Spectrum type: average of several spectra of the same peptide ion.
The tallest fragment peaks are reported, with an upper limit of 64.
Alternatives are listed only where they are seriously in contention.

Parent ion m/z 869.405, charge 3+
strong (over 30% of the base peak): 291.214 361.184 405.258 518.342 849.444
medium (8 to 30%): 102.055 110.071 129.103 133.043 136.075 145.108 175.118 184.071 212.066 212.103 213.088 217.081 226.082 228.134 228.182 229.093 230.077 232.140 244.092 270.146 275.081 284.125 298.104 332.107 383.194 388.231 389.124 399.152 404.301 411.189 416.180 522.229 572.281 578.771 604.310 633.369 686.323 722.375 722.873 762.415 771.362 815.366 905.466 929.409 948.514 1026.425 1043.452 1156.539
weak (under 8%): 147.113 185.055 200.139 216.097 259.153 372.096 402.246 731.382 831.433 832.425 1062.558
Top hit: [iTRAQ4plex]-SEPNNENNLNC[Carbamidomethyl]NNVSEDLNK[iTRAQ4plex]
Posterior probability: 0.99
Competing matches: -
Modified residues: an iTRAQ 4-plex tag on the N-terminus, carbamidomethylation on C11 and an iTRAQ 4-plex tag on K20; Formula: C98[13C]6H168N32[15N]2O42S; Theoretical neutral mass: 2605.1918 Da; Backbone bonds with an ion: 16 of 19; Residues the ladder does not order: P3-N4, N10-N12
Peaks accounted for: {"291.214": "y1", "849.444": "y6", "405.258": "y2", "518.342": "y3", "361.184": "b2", "145.108": "whole tag", "633.369": "y4", "815.366": "b6", "229.093": "internal NN", "1043.452": "b8", "686.323": "b5", "572.281": "b4", "762.415": "y5", "929.409": "b7", "212.103": "internal PN", "275.081": "internal NC[Carbamidomethyl]", "948.514": "y7", "102.055": "imm(E)", "244.092": "internal NE", "228.134": "internal NL", "232.140": "b1", "1026.425": "b8-NH3", "388.231": "y2-NH3", "1156.539": "b9", "226.082": "internal NE-H2O", "389.124": "internal NC[Carbamidomethyl]N", "332.107": "internal SED", "133.043": "imm(C(cam))", "217.081": "internal SE", "831.433": "y6-H2O", "216.097": "internal NE-CO", "832.425": "y6-NH3", "1062.558": "y8", "200.139": "internal NL-CO"}

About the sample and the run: The sample was prepared from Plasmodium falciparum. MS/MS fragmentation: HCD.